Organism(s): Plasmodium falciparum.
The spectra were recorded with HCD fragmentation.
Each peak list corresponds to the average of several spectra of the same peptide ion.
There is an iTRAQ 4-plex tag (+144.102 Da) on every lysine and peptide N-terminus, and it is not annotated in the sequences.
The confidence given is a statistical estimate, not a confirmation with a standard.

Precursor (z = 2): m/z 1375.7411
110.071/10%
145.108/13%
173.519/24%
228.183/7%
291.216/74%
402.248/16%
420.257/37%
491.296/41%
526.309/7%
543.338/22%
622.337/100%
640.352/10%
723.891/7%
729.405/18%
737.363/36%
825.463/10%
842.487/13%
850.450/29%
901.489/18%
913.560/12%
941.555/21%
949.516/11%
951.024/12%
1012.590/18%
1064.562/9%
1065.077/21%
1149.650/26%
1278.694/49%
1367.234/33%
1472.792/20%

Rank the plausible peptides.
1. RLEGELVAHEPAIQNVLDMAEK - very high

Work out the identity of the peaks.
{"622.34": "y4", "291.22": "y1", "1278.69": "b10", "491.30": "y3", "420.26": "y2", "737.36": "y5", "1367.23": "precursor-NH3++", "850.45": "y6", "1149.65": "b9", "543.34": "b3", "941.56": "b7", "1065.08": "b18++", "1472.79": "y12", "1012.59": "b8", "901.49": "b15++", "729.41": "b5", "402.25": "y2-H2O", "145.11": "tag ion", "842.49": "b6", "913.56": "a7", "951.02": "b16++", "949.52": "y7", "110.07": "immonium H", "825.46": "b6-NH3", "723.89": "b12++", "526.31": "b3-NH3"}

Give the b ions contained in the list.
b3, b5, b6, b7, b8, b9, b10, b12, b15, b16 and b18.